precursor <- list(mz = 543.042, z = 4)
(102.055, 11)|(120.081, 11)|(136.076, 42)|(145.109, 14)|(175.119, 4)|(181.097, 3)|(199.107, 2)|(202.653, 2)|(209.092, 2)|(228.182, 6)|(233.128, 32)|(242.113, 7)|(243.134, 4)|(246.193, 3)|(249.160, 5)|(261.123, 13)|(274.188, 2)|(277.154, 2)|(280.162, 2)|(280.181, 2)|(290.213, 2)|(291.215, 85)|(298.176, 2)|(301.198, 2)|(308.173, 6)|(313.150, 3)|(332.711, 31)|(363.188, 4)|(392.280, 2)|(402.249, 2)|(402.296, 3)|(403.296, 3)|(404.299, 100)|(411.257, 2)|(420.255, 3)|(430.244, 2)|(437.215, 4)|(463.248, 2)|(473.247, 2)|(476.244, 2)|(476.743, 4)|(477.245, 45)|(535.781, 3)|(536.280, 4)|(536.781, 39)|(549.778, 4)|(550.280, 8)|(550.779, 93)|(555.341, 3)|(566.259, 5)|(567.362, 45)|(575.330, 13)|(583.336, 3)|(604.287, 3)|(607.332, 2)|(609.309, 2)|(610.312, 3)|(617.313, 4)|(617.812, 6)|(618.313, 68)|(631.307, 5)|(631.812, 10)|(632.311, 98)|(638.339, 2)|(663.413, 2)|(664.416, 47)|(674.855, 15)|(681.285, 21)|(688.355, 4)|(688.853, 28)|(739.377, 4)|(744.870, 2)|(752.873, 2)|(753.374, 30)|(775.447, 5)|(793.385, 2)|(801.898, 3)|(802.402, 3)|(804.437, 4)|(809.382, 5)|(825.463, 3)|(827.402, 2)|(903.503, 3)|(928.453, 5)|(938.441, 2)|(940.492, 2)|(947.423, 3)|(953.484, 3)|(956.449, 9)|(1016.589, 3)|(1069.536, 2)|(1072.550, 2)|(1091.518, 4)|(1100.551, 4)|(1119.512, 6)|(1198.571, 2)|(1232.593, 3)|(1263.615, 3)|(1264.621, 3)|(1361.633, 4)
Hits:
* (+144.10)-YEEDK(+144.10)FYLEPYLK(+144.10) (99%)
Modified residues: an iTRAQ 4-plex tag on the N-terminus, an iTRAQ 4-plex tag on K5 and an iTRAQ 4-plex tag on K13; Formula: C96[13C]9H153N18[15N]3O28; Monoisotopic mass: 2168.1407 Da; Intensity explained: 70%; Backbone bonds with an ion: 12 of 12; Measured neutral mass: 2168.139 Da; Stretches of unproven order: none
What each peak is:
* 291.215 = y1+
* 404.299 = y2+
* 202.653 = y2++
* 567.362 = y3+
* 664.416 = y4+
* 332.711 = y4++
* 308.173 = b1+
* 437.215 = b2+
* 566.259 = b3+
* 681.285 = b4+
* 953.484 = b5+
* 477.245 = b5++
* 1100.551 = b6+
* 550.779 = b6++
* 1263.615 = b7+
* 632.311 = b7++
* 688.853 = b8++
* 753.374 = b9++
* 801.898 = b10++
* 274.188 = y1-NH3+
* 775.447 = y5-H2O+
* 793.385 = b10-NH3++
* 280.181 = a1+
* 1072.550 = a6+
* 233.128 = int(PY-CO)
* 243.134 = int(LE)
* 249.160 = int(YL-CO)
* 261.123 = int(PY)
* 277.154 = int(YL)
* 583.336 = int(K(+144.10)FY)
* 102.055 = immonium E
* 120.081 = immonium F
* 136.076 = immonium Y
* 145.109 = tag ion
* 802.402 = b10++ iso1
* 1264.621 = b7+ iso1

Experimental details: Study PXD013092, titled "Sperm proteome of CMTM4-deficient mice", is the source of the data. Sample organism: Mus musculus. Sample details: material: sperm; itraq mix: Cmtm4 knockout and wild type. The enzyme used for digestion was trypsin. Instrument | Q Exactive.